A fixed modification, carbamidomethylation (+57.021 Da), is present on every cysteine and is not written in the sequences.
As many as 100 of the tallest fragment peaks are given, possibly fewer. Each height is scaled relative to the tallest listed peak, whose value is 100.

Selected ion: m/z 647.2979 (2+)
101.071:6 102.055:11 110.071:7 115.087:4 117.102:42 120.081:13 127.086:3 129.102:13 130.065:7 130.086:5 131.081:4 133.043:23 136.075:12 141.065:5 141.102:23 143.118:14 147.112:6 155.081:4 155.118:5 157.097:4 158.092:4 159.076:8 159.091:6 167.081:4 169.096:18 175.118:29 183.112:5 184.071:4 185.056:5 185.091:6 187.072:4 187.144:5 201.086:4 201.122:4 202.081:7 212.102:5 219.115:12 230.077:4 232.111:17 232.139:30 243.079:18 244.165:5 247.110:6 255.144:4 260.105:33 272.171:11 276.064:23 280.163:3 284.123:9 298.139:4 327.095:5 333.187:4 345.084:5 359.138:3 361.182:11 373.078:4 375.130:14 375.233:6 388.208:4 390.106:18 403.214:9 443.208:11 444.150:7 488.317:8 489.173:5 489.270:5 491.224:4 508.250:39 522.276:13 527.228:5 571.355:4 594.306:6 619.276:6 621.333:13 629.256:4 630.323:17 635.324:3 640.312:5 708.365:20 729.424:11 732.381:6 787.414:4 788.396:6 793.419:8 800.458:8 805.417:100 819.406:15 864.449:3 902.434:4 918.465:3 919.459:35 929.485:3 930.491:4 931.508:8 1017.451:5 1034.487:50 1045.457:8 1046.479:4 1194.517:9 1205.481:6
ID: VCDNPSIFEGR, probability 99%
Elemental formula: C54H84N16O19S
Calculated mass: 1292.5819 Da
Error: -0.5 ppm
Intensity explained: 55%
Bonds covered: 10 of 10
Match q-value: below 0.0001
Protein match: NAD-dependent epimerase/dehydratase domain-containing protein (PHATRDRAFT_17671, B7FQ48)
Protein positions: 267-277
Organism: Phaeodactylum tricornutum
Observed mass: 1292.581 Da
Peak labels:
mz,ion
175.118,y1 +R
232.139,y2 +G
361.182,y3 +E
508.250,y4 +F
621.333,y5 +I
708.365,y6 +S
805.417,y7 +P
403.214,y7(2+)
919.459,y8 +N
1034.487,y9 +D
1194.517,y10 +C
260.105,b2 +VC
375.130,b3 +D
489.173,b4 +N
158.092,y1-NH3
491.224,y4-NH3
787.414,y7-H2O
788.396,y7-NH3
902.434,y8-NH3
1017.451,y9-NH3
232.111,a2
157.097,internal PS-CO
159.076,internal EG-CO
167.081,internal PS-H2O
183.112,internal SI-H2O
185.091,internal PS
187.072,internal EG
201.122,internal SI
202.081,internal DN-CO
212.102,internal NP
230.077,internal DN
276.064,internal CD
390.106,internal CDN
102.055,imm. E
120.081,imm. F
133.043,imm. C(cam)

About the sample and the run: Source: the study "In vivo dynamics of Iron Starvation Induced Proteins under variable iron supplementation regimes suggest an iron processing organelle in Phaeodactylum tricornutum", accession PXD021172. The sample was taken from Phaeodactylum tricornutum. Conditions of this sample: material: cells. Peptides were generated by digestion with trypsin. Measurements were performed with Q Exactive Plus as the instrument.